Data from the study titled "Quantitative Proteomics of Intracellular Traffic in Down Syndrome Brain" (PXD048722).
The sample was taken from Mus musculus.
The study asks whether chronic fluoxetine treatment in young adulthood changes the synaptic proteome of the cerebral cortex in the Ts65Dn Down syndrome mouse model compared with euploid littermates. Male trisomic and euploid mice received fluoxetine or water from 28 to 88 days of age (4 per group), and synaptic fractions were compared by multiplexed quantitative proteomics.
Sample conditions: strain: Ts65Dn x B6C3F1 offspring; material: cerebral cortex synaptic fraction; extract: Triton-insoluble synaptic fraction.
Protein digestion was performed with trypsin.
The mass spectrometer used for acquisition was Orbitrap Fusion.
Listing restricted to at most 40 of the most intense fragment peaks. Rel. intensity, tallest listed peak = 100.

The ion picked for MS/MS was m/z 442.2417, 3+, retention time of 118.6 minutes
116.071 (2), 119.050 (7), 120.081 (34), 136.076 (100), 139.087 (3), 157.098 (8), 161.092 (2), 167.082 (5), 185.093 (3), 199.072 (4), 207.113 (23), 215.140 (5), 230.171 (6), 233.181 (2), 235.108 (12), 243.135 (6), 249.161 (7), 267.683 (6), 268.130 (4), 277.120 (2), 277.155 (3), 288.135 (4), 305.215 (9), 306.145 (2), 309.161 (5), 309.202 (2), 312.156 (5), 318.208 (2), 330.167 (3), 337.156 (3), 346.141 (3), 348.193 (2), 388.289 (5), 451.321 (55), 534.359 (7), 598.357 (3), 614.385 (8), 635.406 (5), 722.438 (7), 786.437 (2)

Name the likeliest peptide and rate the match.
- AYLESFYK(tmtpro) (confidence 95%)

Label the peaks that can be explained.
F immonium	120.081
Y immonium	136.076
a2	207.113
int. LE-28	215.140
b2	235.108
int. LE	243.135
int. YL-28	249.161
int. YL	277.155
tag ion	305.215
int. LES-18	312.156
int. LES	330.167
b3	348.193
y1	451.321
y2	614.385

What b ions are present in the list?
b2 and b3.